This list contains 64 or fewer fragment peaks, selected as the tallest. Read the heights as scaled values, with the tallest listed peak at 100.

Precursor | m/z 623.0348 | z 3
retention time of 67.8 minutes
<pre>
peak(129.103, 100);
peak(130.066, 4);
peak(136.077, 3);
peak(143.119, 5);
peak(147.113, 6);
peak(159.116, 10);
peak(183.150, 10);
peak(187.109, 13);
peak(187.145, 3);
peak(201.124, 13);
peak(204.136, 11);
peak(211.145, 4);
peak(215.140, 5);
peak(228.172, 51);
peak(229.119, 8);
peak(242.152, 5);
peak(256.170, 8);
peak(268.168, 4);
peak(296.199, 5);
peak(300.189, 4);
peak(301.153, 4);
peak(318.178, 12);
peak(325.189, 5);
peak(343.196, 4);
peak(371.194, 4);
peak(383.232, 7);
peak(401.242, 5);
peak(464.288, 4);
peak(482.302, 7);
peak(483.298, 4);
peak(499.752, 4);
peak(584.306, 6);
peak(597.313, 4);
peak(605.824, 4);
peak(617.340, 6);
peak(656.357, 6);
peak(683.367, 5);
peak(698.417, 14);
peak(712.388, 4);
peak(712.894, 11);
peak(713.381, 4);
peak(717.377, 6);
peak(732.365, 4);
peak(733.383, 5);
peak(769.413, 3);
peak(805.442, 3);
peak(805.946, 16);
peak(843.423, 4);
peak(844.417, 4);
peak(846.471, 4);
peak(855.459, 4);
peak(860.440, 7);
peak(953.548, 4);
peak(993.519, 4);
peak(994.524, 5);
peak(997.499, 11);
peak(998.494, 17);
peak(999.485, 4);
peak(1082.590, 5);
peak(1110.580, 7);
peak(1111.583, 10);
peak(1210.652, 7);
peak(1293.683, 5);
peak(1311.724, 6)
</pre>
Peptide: (cam)-IAEVGGVPYLLPLVNQK 40%
Precursor neutral mass: 1866.083 Da
Assigned peaks:
129.10	y1-H2O
698.42	y6
617.34	p-NH3+++
147.11	y1
584.31	b6
683.37	b7
143.12	a1
242.15	b2
371.19	b3
343.20	a3
136.08	imm. Y

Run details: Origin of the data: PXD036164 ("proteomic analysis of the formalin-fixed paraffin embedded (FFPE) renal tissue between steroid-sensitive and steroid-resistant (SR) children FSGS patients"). The origin of the sample is Homo sapiens. Conditions of this sample: material: kidney biopsy, formalin-fixed paraffin-embedded; clinical group: focal segmental glomerulosclerosis (children). The protease here was trypsin. Fragmentation: HCD; instrument: Q Exactive HF.